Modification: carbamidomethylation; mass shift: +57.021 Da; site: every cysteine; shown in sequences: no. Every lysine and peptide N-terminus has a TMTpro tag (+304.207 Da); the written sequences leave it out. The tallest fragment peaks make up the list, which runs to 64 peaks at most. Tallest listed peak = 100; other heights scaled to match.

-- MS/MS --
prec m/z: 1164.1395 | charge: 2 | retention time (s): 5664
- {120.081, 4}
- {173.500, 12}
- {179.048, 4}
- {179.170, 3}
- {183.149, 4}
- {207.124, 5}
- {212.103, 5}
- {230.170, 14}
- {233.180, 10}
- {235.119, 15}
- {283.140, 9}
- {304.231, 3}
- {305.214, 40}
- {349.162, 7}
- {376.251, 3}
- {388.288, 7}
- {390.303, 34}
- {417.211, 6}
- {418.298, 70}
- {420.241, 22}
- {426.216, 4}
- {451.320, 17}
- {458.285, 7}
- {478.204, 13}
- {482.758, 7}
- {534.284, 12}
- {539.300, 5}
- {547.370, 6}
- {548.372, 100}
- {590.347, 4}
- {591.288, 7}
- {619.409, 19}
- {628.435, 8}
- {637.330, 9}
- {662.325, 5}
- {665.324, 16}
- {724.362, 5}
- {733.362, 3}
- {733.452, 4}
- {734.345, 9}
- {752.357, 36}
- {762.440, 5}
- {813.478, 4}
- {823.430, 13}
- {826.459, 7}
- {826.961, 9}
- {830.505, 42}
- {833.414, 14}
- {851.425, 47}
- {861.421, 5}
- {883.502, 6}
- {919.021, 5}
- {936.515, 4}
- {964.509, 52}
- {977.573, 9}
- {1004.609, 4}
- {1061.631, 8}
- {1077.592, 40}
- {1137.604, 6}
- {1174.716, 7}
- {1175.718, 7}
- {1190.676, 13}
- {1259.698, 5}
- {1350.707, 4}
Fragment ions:
m/z 120.081: imm. F
m/z 212.103: internal PN
m/z 283.140: internal PNA
m/z 305.214: whole tag
m/z 420.241: b1
m/z 451.320: y1
m/z 534.284: b2
m/z 548.372: y2
m/z 619.409: y3
m/z 637.330: a3
m/z 665.324: b3
m/z 724.362: a4
m/z 733.452: y4
m/z 734.345: b4-H2O
m/z 752.357: b4
m/z 813.478: y5-NH3
m/z 823.430: a5
m/z 830.505: y5
m/z 833.414: b5-H2O
m/z 851.425: b5
m/z 936.515: a6
m/z 964.509: b6
m/z 977.573: y6
m/z 1077.592: b7
m/z 1137.604: y7
m/z 1190.676: b8
m/z 1350.707: b9
Peptide call: DNMSVILICFPNAPK - 0.99
Modified residues: only the fixed ones | Molecular formula: C92[13C]14H173N21[15N]4O28S2 | Calculated mass: 2326.2674 Da | Mass error: -1.3 ppm | Explained intensity: 62% | Bonds covered: 14 of 14 | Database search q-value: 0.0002 | Organism: Rattus norvegicus | Order not fixed by the main ion series: none

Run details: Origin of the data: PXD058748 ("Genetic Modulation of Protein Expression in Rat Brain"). Taxon: Rattus norvegicus. Sample details: material: whole brain. Enzyme used for proteolysis: trypsin. The fragmentation method was HCD, and the measurements were made on Orbitrap Fusion.